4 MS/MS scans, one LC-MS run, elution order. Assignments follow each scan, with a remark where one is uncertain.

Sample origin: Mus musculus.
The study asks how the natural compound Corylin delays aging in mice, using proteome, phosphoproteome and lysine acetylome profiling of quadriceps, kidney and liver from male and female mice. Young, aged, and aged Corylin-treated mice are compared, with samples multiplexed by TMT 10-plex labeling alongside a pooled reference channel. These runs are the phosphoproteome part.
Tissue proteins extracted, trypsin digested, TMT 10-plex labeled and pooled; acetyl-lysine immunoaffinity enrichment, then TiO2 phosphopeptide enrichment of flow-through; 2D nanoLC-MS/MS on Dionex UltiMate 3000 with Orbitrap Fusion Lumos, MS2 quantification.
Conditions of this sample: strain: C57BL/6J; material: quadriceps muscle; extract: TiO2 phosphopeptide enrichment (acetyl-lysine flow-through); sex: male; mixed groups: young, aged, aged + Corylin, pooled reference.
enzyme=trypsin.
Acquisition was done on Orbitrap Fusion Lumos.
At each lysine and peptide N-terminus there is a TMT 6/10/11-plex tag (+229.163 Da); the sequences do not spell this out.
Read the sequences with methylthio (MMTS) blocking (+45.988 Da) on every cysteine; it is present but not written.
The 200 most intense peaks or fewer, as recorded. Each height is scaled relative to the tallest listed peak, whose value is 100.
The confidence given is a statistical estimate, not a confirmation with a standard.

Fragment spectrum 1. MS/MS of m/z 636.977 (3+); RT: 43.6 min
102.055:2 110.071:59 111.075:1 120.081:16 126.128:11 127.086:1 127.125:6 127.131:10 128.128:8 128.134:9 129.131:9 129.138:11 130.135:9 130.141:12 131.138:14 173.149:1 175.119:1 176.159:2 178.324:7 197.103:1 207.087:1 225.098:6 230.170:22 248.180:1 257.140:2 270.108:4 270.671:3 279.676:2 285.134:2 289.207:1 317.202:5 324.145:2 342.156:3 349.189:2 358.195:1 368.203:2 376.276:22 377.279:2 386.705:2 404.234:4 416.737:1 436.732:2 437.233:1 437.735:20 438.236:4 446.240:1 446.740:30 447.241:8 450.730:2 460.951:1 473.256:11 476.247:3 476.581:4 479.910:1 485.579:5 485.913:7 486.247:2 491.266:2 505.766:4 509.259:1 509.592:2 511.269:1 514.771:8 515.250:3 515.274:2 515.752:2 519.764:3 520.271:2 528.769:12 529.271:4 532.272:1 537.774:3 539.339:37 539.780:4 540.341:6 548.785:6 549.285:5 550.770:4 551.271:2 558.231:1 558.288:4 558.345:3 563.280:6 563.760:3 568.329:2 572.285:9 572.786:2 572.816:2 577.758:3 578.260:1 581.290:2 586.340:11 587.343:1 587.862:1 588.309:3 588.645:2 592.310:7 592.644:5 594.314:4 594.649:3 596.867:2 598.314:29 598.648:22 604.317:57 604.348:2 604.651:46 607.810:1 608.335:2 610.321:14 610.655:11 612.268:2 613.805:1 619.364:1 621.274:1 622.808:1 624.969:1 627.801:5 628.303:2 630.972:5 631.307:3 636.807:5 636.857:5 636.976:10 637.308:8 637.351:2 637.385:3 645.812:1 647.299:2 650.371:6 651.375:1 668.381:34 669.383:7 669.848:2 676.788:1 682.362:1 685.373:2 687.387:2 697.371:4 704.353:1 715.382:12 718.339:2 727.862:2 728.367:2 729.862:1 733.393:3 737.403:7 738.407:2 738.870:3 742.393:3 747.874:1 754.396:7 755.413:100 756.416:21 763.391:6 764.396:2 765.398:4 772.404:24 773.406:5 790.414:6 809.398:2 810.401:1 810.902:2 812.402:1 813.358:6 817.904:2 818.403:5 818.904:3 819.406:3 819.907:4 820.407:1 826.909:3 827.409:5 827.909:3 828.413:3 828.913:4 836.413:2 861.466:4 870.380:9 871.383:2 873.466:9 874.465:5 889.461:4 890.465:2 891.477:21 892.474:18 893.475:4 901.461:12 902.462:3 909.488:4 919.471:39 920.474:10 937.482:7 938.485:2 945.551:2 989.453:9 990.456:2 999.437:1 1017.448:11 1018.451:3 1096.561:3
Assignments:
110.071	imm. H
604.317	prec-H3PO4+++
604.651	prec-H3PO4+++ isotope
919.471	b(7)-H2O+
539.339	y(2)+
668.381	y(3)+
772.404	b(6)-H2O+
376.276	y(1)+
230.170	tag ion
437.735	y(5)-H3PO4++
120.081	imm. F
131.138	reporter
715.382	b(5)-H2O+
528.769	b(8)-H2O++
130.141	reporter
473.256	b(3)-H2O+
129.138	reporter
586.340	b(4)-H2O+
126.128	reporter
920.474	b(7)-H2O+ isotope
127.131	reporter
636.976	prec+++
129.131	reporter
572.285	b(9)-H3PO4++
128.134	reporter
130.135	reporter
128.128	reporter
637.308	prec+++ isotope
669.383	y(3)+ isotope
937.482	b(7)+
737.403	y(4)-H3PO4+
790.414	b(6)+
127.125	reporter
540.341	y(2)+ isotope
650.371	y(3)-H2O+
317.202	b(1)+
630.972	prec-H2O+++
773.406	b(6)-H2O+ isotope
438.236	y(5)-H3PO4++ isotope
529.271	b(8)-H2O++ isotope
404.234	b(2)+
539.780	y(7)-H3PO4++
909.488	a(7)+
537.774	b(8)++
342.156	int(GFH)
631.307	prec-H2O+++ isotope
733.393	b(5)+
257.140	int(FH-CO)
377.279	y(1)+ isotope
938.485	b(7)+ isotope
285.134	int(FH)
612.268	b(9)-H2O++
604.348	b(4)+
718.339	b(11)-H3PO4++
572.786	b(9)-H3PO4++ isotope
102.055	imm. E
491.266	b(3)+
738.407	y(4)-H3PO4+ isotope
587.343	b(4)-H2O+ isotope
511.269	y(6)-H3PO4++
747.874	y(11)-H3PO4++
289.207	a(1)+
621.274	b(9)++
704.353	y(10)-H3PO4++
676.788	b(10)-H2O++
651.375	y(3)-H2O+ isotope
111.075	imm. H isotope
Suggested sequence: SSSLEGFHS[Phospho]Q[Deamidated]YK [0.45] / SSS[Phospho]LEGFHSQYK via the M+1 peak [0.40]
Organism: Mus musculus

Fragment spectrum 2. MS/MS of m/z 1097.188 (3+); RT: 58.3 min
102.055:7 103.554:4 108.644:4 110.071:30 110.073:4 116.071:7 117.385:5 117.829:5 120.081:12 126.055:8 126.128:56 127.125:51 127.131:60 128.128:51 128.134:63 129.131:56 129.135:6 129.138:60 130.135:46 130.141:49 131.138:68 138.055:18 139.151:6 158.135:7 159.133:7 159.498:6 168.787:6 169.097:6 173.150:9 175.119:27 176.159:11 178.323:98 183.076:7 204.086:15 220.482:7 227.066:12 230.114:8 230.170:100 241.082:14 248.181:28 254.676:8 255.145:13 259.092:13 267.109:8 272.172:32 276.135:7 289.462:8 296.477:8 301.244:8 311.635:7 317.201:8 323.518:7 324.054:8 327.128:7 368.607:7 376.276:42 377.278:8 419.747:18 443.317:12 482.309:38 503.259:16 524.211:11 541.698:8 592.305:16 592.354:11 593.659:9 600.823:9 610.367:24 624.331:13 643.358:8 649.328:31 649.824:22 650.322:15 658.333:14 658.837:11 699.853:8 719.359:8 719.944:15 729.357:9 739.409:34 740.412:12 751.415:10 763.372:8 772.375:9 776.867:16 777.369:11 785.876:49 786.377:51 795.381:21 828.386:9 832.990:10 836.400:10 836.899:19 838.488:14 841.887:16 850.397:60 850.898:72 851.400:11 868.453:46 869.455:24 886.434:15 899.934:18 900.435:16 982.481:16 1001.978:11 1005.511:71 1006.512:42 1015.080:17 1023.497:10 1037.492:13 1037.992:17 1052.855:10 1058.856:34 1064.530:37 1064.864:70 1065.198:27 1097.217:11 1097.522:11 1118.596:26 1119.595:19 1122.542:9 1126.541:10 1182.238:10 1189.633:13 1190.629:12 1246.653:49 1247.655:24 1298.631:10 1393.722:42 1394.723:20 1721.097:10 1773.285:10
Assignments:
230.170	tag ion
850.898	b(13)-H3PO4++ isotope
1005.511	y(8)+
1064.864	prec-H3PO4+++ isotope
131.138	reporter
128.134	reporter
850.397	b(13)-H3PO4++
129.138	reporter
127.131	reporter
126.128	reporter
129.131	reporter
127.125	reporter
128.128	reporter
786.377	b(12)-H3PO4++ isotope
130.141	reporter
785.876	b(12)-H3PO4++
1246.653	y(11)+
868.453	y(7)+
130.135	reporter
1393.722	y(12)+
1006.512	y(8)+ isotope
482.309	y(4)+
1064.530	prec-H3PO4+++
739.409	y(6)+
272.172	y(2)+
649.328	b(9)-H2O++
110.071	imm. H
1065.198	prec-H3PO4+++ 2nd isotope
175.119	y(1)+
1118.596	y(9)+
610.367	y(5)+
1247.655	y(11)+ isotope
869.455	y(7)+ isotope
649.824	b(9)-H2O++ isotope
1394.723	y(12)+ isotope
1119.595	y(9)+ isotope
419.747	b(5)-H2O++
899.934	b(14)-H3PO4++
1037.992	b(17)-H3PO4++ isotope
900.435	b(14)-H3PO4++ isotope
503.259	y(8)++
592.305	b(8)-NH3++
650.322	b(9)-H2O++ 2nd isotope
658.333	b(9)++
838.488	b(5)-H2O+
241.082	int(EE-H2O)
259.092	int(EE)
1037.492	b(17)-H3PO4++
1189.633	y(10)+
255.145	y(2)-NH3+
120.081	imm. F
740.412	y(6)+ isotope
1190.629	y(10)+ isotope
524.211	int(HEEQ)
1001.978	b(16)-H3PO4++
851.400	b(13)-H3PO4++ 2nd isotope
658.837	b(9)++ isotope
1298.631	b(9)-NH3+
600.823	b(8)++
699.853	b(10)-H3PO4++
267.109	int(HE)
301.244	a(1)+
276.135	int(FGA)
102.055	imm. E
129.135	reporter
Suggested sequence: VRHFSQSEDT[Phospho]GN[Deamidated]EVFGALHEEQPLPR [0.90]
Organism: Mus musculus

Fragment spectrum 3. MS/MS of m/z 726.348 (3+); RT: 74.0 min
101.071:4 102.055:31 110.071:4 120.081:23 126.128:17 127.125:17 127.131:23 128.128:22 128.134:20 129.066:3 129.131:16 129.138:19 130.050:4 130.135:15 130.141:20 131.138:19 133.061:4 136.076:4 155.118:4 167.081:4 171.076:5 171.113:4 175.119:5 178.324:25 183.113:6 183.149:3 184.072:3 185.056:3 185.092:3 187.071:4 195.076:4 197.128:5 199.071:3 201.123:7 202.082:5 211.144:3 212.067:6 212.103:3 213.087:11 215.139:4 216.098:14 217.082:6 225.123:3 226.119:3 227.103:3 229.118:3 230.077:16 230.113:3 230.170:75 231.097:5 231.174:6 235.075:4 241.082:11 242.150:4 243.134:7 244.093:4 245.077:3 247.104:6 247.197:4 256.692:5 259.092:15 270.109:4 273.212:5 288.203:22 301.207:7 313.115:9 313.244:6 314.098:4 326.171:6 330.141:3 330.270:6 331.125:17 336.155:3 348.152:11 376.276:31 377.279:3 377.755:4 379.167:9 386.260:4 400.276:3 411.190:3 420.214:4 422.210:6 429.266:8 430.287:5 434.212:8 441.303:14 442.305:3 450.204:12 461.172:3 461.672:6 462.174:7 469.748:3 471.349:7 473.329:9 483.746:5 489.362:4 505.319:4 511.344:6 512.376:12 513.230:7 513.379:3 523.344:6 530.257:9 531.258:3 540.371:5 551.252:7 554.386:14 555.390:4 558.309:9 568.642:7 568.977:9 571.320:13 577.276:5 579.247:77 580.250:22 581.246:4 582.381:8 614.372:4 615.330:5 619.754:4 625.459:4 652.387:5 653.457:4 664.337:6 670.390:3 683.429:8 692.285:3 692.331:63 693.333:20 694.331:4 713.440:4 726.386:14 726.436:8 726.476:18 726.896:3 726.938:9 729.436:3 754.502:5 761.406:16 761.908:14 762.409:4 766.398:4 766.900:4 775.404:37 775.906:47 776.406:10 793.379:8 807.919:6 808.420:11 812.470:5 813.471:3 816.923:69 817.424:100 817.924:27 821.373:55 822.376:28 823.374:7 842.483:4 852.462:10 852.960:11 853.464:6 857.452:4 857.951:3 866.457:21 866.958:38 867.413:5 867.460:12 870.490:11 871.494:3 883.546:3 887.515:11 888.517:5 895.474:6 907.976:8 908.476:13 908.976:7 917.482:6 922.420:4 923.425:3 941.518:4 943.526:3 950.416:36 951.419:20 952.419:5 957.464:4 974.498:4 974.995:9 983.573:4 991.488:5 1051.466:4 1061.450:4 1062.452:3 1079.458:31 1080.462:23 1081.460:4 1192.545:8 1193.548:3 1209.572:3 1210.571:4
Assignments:
817.424	b(10)-H3PO4++ isotope
579.247	b(3)+
230.170	tag ion
816.923	b(10)-H3PO4++
692.331	b(4)+
821.373	b(5)+
775.906	b(9)++ isotope
866.958	b(11)-H3PO4++ isotope
775.404	b(9)++
950.416	b(6)+
102.055	imm. E
1079.458	b(7)+
822.376	b(5)+ isotope
817.924	b(10)-H3PO4++ 2nd isotope
127.131	reporter
1080.462	b(7)+ isotope
580.250	b(3)+ isotope
128.128	reporter
866.457	b(11)-H3PO4++
951.419	b(6)+ isotope
130.141	reporter
128.134	reporter
693.333	b(4)+ isotope
131.138	reporter
129.138	reporter
127.125	reporter
126.128	reporter
331.125	y(3)-NH3+
129.131	reporter
230.077	y(2)-NH3+
130.135	reporter
450.204	b(2)+
867.460	b(11)-H3PO4++ 2nd isotope
887.515	y(6)-H3PO4+
348.152	y(3)+
776.406	b(9)++ 2nd isotope
530.257	y(5)-H3PO4+
379.167	b(1)+
793.379	a(5)+
1192.545	b(8)+
551.252	a(3)+
823.374	b(5)+ 2nd isotope
231.174	tag ion isotope
247.104	y(2)+
664.337	a(4)+
422.210	a(2)+
888.517	y(6)-H3PO4+ isotope
952.419	b(6)+ 2nd isotope
766.900	b(9)-H2O++ isotope
922.420	a(6)+
1051.466	a(7)+
1081.460	b(7)+ 2nd isotope
766.398	b(9)-H2O++
1061.450	b(7)-H2O+
133.061	y(1)+
694.331	b(4)+ 2nd isotope
957.464	b(12)-NH3++
1193.548	b(8)+ isotope
729.436	int(EELK)
1062.452	b(7)-H2O+ isotope
330.141	y(3)-H2O+
923.425	a(6)+ isotope
531.258	y(5)-H3PO4+ isotope
Suggested sequence: CAELEEELKT[Phospho]VTNN [0.99]
Organism: Mus musculus

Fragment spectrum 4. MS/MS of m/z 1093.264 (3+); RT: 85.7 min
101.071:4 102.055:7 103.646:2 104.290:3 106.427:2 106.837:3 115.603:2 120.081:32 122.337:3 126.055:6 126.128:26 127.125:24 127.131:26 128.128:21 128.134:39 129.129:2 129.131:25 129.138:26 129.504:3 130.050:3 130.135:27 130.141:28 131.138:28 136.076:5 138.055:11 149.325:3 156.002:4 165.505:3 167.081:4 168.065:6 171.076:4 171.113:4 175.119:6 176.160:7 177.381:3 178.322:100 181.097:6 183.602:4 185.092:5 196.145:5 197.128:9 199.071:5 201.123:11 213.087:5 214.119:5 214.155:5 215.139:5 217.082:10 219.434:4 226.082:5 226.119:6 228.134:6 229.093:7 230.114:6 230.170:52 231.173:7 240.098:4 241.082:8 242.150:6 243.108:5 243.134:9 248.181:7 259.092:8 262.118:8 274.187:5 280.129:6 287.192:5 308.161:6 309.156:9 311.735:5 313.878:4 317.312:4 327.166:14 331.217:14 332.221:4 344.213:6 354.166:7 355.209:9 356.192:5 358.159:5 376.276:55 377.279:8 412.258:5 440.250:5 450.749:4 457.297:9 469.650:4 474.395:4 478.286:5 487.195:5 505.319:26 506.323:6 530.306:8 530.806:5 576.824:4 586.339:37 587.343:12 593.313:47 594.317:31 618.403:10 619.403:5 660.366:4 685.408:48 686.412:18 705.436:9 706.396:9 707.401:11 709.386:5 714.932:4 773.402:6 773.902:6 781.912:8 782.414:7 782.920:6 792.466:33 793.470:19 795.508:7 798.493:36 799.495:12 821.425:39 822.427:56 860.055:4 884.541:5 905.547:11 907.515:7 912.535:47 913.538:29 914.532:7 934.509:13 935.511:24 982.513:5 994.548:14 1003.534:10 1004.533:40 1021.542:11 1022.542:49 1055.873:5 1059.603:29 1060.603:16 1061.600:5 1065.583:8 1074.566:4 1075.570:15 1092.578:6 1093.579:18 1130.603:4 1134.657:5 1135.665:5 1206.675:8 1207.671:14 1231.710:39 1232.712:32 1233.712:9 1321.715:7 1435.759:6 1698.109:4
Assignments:
376.276	y(1)+
230.170	tag ion
685.408	b(4)+
912.535	b(6)+
128.134	reporter
1231.710	y(9)+
586.339	b(3)+
798.493	b(5)+
792.466	y(5)+
1232.712	y(9)+ isotope
120.081	imm. F
1059.603	b(7)+
913.538	b(6)+ isotope
130.141	reporter
131.138	reporter
130.135	reporter
126.128	reporter
129.138	reporter
505.319	y(2)+
127.131	reporter
129.131	reporter
127.125	reporter
128.128	reporter
793.470	y(5)+ isotope
686.412	b(4)+ isotope
1060.603	b(7)+ isotope
327.166	int(PTQ)
587.343	b(3)+ isotope
799.495	b(5)+ isotope
905.547	y(6)+
618.403	y(3)+
705.436	y(4)+
457.297	b(2)+
1233.712	y(9)+ 2nd isotope
309.156	int(PTQ-H2O)
1206.675	b(8)+
377.279	y(1)+ isotope
102.055	imm. E
231.173	tag ion isotope
506.323	y(2)+ isotope
344.213	b(1)+
1134.657	y(8)+
619.403	y(3)+ isotope
884.541	a(6)+
1061.600	b(7)+ 2nd isotope
440.250	int(LPTQ)
356.192	int(NQI)
1135.665	y(8)+ isotope
101.071	imm. Q
129.129	reporter
Suggested sequence: NLEVLNFFNNQIEELPTQISSLQ[Deamidated]K [0.99]
Organism: Mus musculus